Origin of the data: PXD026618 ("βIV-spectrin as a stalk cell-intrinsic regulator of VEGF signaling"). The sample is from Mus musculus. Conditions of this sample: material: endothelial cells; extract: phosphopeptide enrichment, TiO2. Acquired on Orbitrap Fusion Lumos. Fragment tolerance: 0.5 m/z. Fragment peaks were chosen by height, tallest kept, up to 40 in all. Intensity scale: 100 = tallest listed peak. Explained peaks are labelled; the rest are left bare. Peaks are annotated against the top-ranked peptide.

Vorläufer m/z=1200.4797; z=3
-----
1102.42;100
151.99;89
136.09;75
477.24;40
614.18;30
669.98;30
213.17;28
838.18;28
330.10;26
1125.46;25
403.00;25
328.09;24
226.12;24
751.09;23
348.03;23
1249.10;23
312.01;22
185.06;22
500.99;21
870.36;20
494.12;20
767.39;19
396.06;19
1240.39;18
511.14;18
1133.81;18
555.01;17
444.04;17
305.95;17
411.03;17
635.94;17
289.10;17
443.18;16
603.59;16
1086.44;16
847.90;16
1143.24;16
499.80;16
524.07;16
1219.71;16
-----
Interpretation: no confident match
Observed mass: 3598.417 Da